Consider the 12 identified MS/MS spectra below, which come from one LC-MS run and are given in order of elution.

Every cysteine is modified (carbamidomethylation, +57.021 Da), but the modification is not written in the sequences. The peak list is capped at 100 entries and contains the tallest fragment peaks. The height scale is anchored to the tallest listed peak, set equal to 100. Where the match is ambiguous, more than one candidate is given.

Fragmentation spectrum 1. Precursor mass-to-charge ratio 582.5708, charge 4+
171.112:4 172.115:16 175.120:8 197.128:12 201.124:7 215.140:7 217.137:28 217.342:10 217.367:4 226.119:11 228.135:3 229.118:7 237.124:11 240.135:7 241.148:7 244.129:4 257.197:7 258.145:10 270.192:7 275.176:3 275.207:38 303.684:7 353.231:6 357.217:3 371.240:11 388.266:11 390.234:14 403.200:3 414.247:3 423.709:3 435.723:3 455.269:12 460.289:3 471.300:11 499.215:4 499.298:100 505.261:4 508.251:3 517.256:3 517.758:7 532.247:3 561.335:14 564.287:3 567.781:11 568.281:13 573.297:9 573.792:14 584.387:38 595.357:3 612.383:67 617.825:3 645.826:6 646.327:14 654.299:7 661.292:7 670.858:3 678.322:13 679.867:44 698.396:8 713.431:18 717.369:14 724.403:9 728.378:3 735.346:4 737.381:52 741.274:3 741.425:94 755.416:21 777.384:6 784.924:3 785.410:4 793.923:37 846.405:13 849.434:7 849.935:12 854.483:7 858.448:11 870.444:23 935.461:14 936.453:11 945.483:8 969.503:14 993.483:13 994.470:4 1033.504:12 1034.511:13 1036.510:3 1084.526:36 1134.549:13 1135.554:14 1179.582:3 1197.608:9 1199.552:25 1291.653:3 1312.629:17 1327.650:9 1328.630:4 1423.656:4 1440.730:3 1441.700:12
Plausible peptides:
* RITQIEIDGSIRPITEDDKK - 99%
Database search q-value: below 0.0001
Protein's organism: Streptococcus mutans
Observed mass: 2326.254 Da
Interpreted peaks:
197.128 internal IT-H2O
201.124 internal SI
215.140 internal IT
229.118 internal ID
240.135 internal GSI-H2O
241.148 b4-H2O++
244.129 y4-H2O++
257.197 y2-H2O
258.145 internal GSI
270.192 b2
275.207 y2
353.231 b3-H2O
371.240 b3
390.234 y3
414.247 internal GSIR
471.300 a4
499.298 b4
505.261 y4
584.387 a5
595.357 b5-NH3
612.383 b5
670.858 y12-H2O++
679.867 y12++
713.431 a6
728.378 y13-H2O++
735.346 y6
737.381 y13++
741.425 b6
784.924 y14-H2O++
785.410 y14-NH3++
793.923 y14++
849.434 y15-H2O++
849.935 y15-NH3++
858.448 y15++
945.483 y8

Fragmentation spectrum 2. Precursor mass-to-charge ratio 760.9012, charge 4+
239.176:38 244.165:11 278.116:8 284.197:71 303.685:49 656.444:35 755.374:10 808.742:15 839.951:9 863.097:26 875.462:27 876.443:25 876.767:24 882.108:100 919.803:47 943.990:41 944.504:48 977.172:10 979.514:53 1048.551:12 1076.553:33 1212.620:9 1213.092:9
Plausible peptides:
* IAVIGYGSQGHAHAQNLRDSGHDVIIGVR - 90%
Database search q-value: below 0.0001
Protein's organism: Streptococcus mutans
Observed mass: 3039.576 Da
Interpreted peaks:
284.197 b3
656.444 y6
808.742 y23+++
839.951 y15++
863.097 y24+++
875.462 y16++
882.108 y25+++
919.803 y26+++
943.990 y17++
979.514 y18++
1076.553 y20++
1212.620 y23++

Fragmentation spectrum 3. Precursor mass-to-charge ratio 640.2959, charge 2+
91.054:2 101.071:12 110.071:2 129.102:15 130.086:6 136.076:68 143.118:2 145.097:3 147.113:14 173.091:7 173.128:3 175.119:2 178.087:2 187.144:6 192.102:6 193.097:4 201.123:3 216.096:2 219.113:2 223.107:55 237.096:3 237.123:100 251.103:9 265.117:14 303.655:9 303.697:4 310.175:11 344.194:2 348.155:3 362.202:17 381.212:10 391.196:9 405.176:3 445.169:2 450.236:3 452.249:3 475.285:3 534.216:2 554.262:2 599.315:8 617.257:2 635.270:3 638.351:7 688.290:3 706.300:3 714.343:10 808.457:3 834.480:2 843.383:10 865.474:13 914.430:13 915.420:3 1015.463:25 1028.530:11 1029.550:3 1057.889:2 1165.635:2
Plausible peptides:
* TYTAEDFAAYK - 99%
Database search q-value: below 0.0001
Protein's organism: Streptococcus mutans
Observed mass: 1278.577 Da
Interpreted peaks:
129.102 y1-H2O
130.086 y1-NH3
136.076 Imm-Y
145.097 internal TA-CO
147.113 y1
173.091 internal TA
219.113 internal FA
237.123 a2
265.117 b2
310.175 y2
348.155 b3-H2O
381.212 y3
405.176 internal DFAA
452.249 y4
599.315 y5
714.343 y6
843.383 y7
914.430 y8
1015.463 y9
Another precursor seems to contribute: SYYGGLYISQK, charge 2, m/z 639.82; its peaks: b2 251.103, y3 362.202, y4 475.285, y5 638.351, y7 808.457, y8 865.474, y9 1028.530

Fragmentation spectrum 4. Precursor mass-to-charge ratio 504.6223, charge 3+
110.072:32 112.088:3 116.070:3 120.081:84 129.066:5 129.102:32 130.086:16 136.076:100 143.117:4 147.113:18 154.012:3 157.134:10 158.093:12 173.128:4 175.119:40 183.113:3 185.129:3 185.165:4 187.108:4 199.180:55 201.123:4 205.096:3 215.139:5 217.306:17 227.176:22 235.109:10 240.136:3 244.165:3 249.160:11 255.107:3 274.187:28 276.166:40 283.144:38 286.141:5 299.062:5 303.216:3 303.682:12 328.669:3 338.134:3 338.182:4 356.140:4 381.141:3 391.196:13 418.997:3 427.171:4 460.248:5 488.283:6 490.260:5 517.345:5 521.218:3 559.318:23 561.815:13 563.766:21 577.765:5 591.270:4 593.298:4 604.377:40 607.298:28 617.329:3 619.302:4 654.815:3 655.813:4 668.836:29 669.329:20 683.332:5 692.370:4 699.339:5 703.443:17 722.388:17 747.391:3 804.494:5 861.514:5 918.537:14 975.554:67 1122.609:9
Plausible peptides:
* LLYFGGGTVSTIKR - 99%
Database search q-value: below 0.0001
Protein's organism: Streptococcus mutans
Observed mass: 1510.845 Da
Interpreted peaks:
112.088 Imm-R-NH3
120.081 Imm-F
136.076 Imm-Y
158.093 y1-NH3
173.128 internal TV-CO
175.119 y1
183.113 internal TV-H2O
187.108 internal VS
199.180 a2
201.123 internal TV
205.096 internal FG
215.139 internal TI
227.176 b2
303.216 y2
488.283 y10++
517.345 y4
561.815 y11++
604.377 y5
703.443 y6
804.494 y7
861.514 y8
918.537 y9
975.554 y10

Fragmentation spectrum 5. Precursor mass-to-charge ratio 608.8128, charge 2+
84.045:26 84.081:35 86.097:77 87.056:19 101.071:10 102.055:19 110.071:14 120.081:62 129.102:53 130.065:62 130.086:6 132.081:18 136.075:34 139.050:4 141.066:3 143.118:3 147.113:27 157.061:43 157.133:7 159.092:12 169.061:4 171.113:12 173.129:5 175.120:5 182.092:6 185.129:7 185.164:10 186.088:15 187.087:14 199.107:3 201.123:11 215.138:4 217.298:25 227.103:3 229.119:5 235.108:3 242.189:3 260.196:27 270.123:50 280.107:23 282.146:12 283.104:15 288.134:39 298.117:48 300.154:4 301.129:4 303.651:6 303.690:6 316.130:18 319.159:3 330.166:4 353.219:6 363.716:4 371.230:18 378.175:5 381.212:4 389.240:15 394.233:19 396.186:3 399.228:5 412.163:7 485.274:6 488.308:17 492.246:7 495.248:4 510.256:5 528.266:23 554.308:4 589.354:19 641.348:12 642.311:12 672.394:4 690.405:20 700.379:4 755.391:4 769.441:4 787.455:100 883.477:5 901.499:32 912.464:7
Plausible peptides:
* EWNPTTVELK - 99%
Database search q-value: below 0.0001
Protein's organism: Streptococcus mutans
Observed mass: 1215.611 Da
Interpreted peaks:
84.045 Imm-E-H2O
84.081 Imm-K-NH3
86.097 Imm-L/I
87.056 Imm-N
102.055 a1
129.102 y1-H2O
130.086 y1-NH3
147.113 y1
159.092 Imm-W
171.113 internal PT-CO
173.129 internal TV-CO
199.107 internal PT
201.123 internal TV
229.119 internal VE
242.189 y2-H2O
260.196 y2
282.146 internal PTT-H2O
288.134 a2
298.117 b2-H2O
300.154 internal PTT
301.129 internal WN
316.130 b2
330.166 internal TVE
371.230 y3-H2O
389.240 y3
394.233 y7++
412.163 b3-H2O
488.308 y4
528.266 internal PTTVE
589.354 y5
641.348 internal PTTVEL
672.394 y6-H2O
690.405 y6
769.441 y7-H2O
787.455 y7
883.477 y8-H2O
901.499 y8

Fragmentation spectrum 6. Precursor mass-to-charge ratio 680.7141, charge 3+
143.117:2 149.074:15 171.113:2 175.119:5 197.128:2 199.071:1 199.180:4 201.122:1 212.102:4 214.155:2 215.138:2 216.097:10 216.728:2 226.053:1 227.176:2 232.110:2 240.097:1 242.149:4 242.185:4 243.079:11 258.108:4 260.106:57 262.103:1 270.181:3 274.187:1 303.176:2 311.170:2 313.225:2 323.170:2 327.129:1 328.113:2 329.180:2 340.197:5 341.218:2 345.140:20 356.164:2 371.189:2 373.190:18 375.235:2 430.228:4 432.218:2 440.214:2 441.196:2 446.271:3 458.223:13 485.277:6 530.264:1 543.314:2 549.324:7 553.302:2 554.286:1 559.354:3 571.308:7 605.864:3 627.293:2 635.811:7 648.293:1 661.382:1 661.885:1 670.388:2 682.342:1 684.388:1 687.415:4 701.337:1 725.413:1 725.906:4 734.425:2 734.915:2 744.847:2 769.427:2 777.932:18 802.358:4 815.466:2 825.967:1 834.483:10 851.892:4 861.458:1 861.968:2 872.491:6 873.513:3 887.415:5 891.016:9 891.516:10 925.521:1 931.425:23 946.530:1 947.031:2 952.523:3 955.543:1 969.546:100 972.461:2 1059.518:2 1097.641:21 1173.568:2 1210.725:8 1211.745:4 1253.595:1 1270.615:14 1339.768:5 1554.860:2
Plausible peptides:
* MQIISQEIKPGQQLATVR - 99%
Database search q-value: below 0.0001
Protein's organism: Streptococcus mutans
Observed mass: 2039.120 Da
Interpreted peaks:
175.119 y1
199.180 internal II-CO
201.122 internal IS
214.155 internal QI-CO
216.097 internal SQ
227.176 internal II
232.110 a2
240.097 internal QE-H2O
242.149 internal QI
242.185 internal IK
243.079 b2-NH3
258.108 internal QE
260.106 b2
274.187 y2
311.170 internal ISQ-H2O
327.129 internal SQE-H2O
329.180 internal ISQ
345.140 internal SQE
356.164 b3-NH3
371.189 internal QEI
373.190 b3
375.235 y3
446.271 y4
458.223 internal ISQE
485.277 y9++
549.324 y10++
559.354 y5
605.864 y11++
661.382 y12-H2O++
661.885 y12-H2O++ 13C
670.388 y12++
687.415 y6
725.413 y13-H2O++
725.906 y13-NH3++
777.932 y14++
815.466 y7
825.967 y15-NH3++
872.491 y8
891.016 y16++
891.516 y16++ 13C
946.530 y17-NH3++
947.031 y17-NH3++ 13C
952.523 y9-NH3
969.546 y9
1097.641 y10
1210.725 y11
1339.768 y12
1554.860 y14
Another precursor seems to contribute: VGIAVDSMPNKPWTDEQR, charge 3, m/z 681.67; its peaks: b3 270.181, y2 303.176, b4 341.218, y3 432.218, y5 648.293, y7 931.425, y8 1059.518, y9 1173.568, y10 1270.615

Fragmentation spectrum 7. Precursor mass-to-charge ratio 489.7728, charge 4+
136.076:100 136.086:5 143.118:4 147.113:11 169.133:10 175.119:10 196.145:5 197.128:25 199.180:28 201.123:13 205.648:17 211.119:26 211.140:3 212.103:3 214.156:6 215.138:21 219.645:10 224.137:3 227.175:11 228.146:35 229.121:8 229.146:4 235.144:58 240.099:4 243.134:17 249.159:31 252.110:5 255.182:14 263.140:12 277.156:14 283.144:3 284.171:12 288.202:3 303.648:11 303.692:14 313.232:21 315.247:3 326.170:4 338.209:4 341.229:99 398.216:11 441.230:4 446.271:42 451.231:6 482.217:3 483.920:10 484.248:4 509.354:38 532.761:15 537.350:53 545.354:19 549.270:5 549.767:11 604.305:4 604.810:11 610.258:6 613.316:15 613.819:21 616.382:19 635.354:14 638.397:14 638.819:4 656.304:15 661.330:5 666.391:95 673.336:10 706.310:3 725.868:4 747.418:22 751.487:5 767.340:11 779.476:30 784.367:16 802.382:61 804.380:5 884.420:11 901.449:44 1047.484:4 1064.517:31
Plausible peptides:
* ARLPVELIYVEQFNHK - 99%
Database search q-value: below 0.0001
Protein's organism: Streptococcus mutans
Observed mass: 1955.062 Da
Interpreted peaks:
136.076 Imm-Y
147.113 y1
169.133 internal PV-CO
197.128 internal PV
199.180 internal LI-CO
211.119 b2-NH3
215.138 internal EL-CO
219.645 b4++
227.175 internal LI
228.146 b2
235.144 internal YV-CO
243.134 internal EL
249.159 internal IY-CO
252.110 internal NH
263.140 internal YV
277.156 internal IY
284.171 y2
313.232 a3
326.170 internal PVE
341.229 b3
398.216 y3
451.231 y7++
509.354 a5
532.761 y8++
537.350 b5
638.397 a6
666.391 b6
673.336 y5
779.476 b7
784.367 y6-H2O
802.382 y6
884.420 y7-NH3
901.449 y7
1047.484 y8-NH3
1064.517 y8

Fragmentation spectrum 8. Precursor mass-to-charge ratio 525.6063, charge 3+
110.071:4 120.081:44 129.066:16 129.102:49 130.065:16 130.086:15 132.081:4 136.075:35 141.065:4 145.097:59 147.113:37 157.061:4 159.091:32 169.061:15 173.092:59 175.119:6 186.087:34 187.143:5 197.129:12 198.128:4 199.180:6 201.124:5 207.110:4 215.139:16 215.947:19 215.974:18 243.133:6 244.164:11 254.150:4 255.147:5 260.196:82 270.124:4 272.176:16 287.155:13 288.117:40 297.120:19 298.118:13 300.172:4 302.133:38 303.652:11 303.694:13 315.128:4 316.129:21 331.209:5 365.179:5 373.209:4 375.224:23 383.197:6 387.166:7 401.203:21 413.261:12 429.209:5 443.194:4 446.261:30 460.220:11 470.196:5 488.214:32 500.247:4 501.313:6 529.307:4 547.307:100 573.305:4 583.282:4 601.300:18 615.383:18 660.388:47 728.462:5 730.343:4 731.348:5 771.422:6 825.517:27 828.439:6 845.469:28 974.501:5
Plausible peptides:
* TAEWIEGQITADLK - 99%
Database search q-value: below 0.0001
Protein's organism: Streptococcus mutans
Observed mass: 1573.797 Da
Interpreted peaks:
129.102 y1-H2O
130.086 y1-NH3
145.097 a2
147.113 y1
159.091 Imm-W
173.092 b2
186.087 internal GQ
187.143 internal IT-CO
197.129 internal IT-H2O
215.139 internal IT
243.133 internal IE
260.196 y2
272.176 internal WI-CO
288.117 internal TAD
297.120 internal EGQ-H2O
298.118 internal EW-H2O
300.172 internal WI
302.133 b3
315.128 internal EGQ
316.129 internal EW
375.224 y3
387.166 internal AEW
401.203 internal ITAD
446.261 y4
460.220 a4
488.214 b4
500.247 internal AEWI
547.307 y5
573.305 a5
583.282 b5-H2O
601.300 b5
660.388 y6
730.343 b6
771.422 y7-NH3
828.439 y8-NH3
845.469 y8

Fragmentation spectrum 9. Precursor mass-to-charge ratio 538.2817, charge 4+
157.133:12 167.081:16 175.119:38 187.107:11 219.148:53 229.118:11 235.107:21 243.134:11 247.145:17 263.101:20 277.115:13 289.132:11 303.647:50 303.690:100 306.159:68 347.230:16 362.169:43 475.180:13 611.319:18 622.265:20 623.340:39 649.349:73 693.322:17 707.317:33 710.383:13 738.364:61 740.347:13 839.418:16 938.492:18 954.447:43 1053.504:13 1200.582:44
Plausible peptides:
* VFDVEPIRDEVLDFETVK - 90%
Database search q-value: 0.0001
Protein's organism: Streptococcus mutans
Observed mass: 2149.098 Da
Interpreted peaks:
219.148 a2
247.145 b2
347.230 y3
362.169 b3
623.340 y5
710.383 internal PIRDEV
738.364 y6
938.492 b8-H2O
1200.582 b10

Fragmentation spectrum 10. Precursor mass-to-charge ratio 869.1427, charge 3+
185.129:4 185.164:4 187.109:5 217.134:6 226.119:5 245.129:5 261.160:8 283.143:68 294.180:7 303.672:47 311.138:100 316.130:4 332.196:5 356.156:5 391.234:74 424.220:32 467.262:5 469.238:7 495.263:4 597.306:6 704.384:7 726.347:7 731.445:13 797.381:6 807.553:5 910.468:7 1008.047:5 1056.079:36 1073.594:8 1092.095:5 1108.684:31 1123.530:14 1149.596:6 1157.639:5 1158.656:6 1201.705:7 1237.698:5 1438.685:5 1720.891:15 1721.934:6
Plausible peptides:
* YFLAPGSNIQEAIKNLDLNIPFK - 90%
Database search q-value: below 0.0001
Protein's organism: Streptococcus mutans
Observed mass: 2604.406 Da
Interpreted peaks:
185.129 internal LA
217.134 internal PF-CO
226.119 internal APG
245.129 internal PF
261.160 internal FL
283.143 a2
294.180 y2
311.138 b2
332.196 internal FLA
356.156 internal PGSN
391.234 y3
424.220 b3
467.262 a4
469.238 internal PGSNI
495.263 b4
731.445 y6
1056.079 y19++
1073.594 y9
1201.705 y10

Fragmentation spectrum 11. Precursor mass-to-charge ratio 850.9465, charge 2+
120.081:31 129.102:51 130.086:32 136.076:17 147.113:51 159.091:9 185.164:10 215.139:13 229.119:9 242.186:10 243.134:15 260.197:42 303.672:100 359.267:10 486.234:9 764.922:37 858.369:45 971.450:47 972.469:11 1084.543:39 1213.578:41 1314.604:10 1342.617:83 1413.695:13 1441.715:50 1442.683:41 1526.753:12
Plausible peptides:
* GDDRIWDILEEVIK - 99%
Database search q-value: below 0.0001
Protein's organism: Streptococcus mutans
Observed mass: 1699.878 Da
Interpreted peaks:
129.102 y1-H2O
130.086 y1-NH3
147.113 y1
159.091 Imm-W
215.139 internal LE-CO
229.119 internal DI
242.186 y2-H2O
243.134 internal LE
260.197 y2
359.267 y3
486.234 b8++
764.922 y12++
858.369 b7
971.450 b8
1084.543 b9
1213.578 b10
1342.617 b11
1413.695 a12
1441.715 b12

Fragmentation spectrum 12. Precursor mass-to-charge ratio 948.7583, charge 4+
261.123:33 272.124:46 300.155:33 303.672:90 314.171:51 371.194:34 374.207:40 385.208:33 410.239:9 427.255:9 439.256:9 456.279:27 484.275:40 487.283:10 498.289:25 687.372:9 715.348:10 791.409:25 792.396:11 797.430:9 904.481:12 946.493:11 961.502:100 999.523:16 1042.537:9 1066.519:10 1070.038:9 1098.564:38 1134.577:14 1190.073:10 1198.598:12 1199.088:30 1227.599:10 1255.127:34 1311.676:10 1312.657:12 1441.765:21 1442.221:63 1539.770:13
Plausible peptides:
* VAEALLAELPYILEENAKDVALAQEHGISAIMVDR - 90%
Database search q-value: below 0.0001
Protein's organism: Streptococcus mutans
Observed mass: 3791.004 Da
Interpreted peaks:
261.123 internal PY
272.124 internal AEA
300.155 b3
314.171 internal EAL
371.194 b4
374.207 internal LPY
385.208 internal AEAL
427.255 internal EALL
456.279 a5
484.275 b5
791.409 y7
797.430 b8
904.481 y8
961.502 y9
1098.564 y10
1190.073 y22-NH3++
1198.598 y22++
1227.599 y11
1255.127 y23++
1311.676 y24++
1441.765 y26++
1539.770 y14

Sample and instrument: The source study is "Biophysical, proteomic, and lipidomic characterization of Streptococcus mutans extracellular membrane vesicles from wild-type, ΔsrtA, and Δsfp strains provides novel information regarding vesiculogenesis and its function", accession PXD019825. This one is from Streptococcus mutans serotype C. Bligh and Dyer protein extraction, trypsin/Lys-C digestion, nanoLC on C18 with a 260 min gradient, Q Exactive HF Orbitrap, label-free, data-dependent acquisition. Experimental condition: material: cytoplasmic membrane; medium: Terleckyj defined medium; genotype: wild type. The proteins underwent trypsin digestion. Spectrometer: Q Exactive HF.